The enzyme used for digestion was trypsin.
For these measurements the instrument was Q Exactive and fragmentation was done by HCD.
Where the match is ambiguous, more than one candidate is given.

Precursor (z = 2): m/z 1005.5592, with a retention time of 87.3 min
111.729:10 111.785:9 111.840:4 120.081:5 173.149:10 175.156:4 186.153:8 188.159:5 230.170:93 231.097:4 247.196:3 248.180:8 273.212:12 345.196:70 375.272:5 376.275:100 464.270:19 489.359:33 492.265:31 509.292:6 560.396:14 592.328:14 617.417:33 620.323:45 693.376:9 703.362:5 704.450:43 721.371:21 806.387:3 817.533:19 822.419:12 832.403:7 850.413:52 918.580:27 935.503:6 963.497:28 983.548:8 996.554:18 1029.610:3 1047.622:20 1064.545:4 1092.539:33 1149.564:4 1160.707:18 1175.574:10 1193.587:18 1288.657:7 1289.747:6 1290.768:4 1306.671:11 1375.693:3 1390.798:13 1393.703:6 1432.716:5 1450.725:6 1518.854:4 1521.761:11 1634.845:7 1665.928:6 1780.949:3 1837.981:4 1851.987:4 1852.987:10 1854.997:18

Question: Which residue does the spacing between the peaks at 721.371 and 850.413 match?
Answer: The gap comes to 129.042. The residue that fits is glutamate (E), residue mass 129.043.

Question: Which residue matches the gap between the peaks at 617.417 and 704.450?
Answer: gap=87.033; residue=serine (S); residue mass=87.032

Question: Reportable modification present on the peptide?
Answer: Yes. Modification(s): a TMT 6/10/11-plex tag on the N-terminus and a TMT 6/10/11-plex tag on K14.

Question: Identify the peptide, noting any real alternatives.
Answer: [TMT6plex]-DFQTELETLSGAIK[TMT6plex]
Confidence: 99%

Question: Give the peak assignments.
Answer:
y1 376.275
cleaved tag 230.170
b1 345.196
b5 850.413
b3 620.323
y5 704.450
y2 489.359
y4 617.417
b7 1092.539
b2 492.265
b6 963.497
y7 918.580
b4 721.371
y8 1047.622
a2 464.270
y6 817.533
precursor-H2O^2 996.554
b8 1193.587
y9 1160.707
a3 592.328
y3 560.396
y11 1390.798
a5 822.419
b12 1521.761
b9 1306.671
b8-H2O 1175.574
a4 693.376
b9-H2O 1288.657
b5-H2O 832.403
b13 1634.845
y13 1665.928
b10 1393.703
y10 1289.747
b11 1450.725
a6 935.503
imm F 120.081
b4-H2O 703.362
b11-H2O 1432.716
y12 1518.854
internal-TE 231.097
a7 1064.545
b10-H2O 1375.693
y8-H2O 1029.610

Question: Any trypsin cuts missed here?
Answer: No site was missed.

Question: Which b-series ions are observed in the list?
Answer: b1, b2, b3, b4, b5, b6, b7, b8, b9, b10, b11, b12 and b13.

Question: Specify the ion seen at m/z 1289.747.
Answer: The peak at m/z 1289.747 belongs to y10, i.e. the last 10 residues (ELETLSGAIK), charge 1+.

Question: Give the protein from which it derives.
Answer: Arachidonate 12-lipoxygenase, 12R-type (LOC100706043, A0A669FCD5), residues 633 to 646.